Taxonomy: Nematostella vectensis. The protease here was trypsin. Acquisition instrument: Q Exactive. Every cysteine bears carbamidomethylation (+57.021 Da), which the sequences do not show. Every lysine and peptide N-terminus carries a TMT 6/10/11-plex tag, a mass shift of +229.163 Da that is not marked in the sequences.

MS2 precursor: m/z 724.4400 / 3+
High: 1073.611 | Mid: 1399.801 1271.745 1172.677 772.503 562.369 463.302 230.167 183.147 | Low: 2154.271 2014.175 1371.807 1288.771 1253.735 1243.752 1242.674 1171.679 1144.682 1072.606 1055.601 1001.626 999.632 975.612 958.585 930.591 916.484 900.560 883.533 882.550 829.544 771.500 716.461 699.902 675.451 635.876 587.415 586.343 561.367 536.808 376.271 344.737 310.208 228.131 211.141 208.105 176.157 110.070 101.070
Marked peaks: 376.271 is y1 +K; 463.302 is y2 +S; 562.369 is y3 +V; 675.451 is y4 +I; 772.503 is y5 +P; 900.560 is y6 +Q; 999.632 is y7 +V; 587.415 is b1 +K; 716.461 is b2 +E; 829.544 is b3 +L; 958.585 is b4 +E; 1073.611 is b5 +D; 1172.677 is b6 +V; 1271.745 is b7 +V; 1399.801 is b8 +Q; 882.550 is y6-H2O; 883.533 is y6-NH3; 1055.601 is b5-H2O; 1253.735 is b7-H2O; 930.591 is a4; 1144.682 is a6; 1243.752 is a7; 1371.807 is a8; 183.147 is int. PI-CO; 211.141 is int. PI; 228.131 is int. VQ; 310.208 is int. PIV; 101.070 is imm. Q; 230.167 is tag ion
Possible sequences: {"KELEDVVQPIVSK": "99%"}
Molecular formula: C90[13C]12H174N19[15N]3O28 | Bond coverage: 12 of 12 | Protein: Endoplasmic reticulum chaperone BIP (NEMVEDRAFT_v1g216823, A7SSL5) | Residues: 625-637 | Species: Nematostella vectensis | Observed mass: 2170.298 Da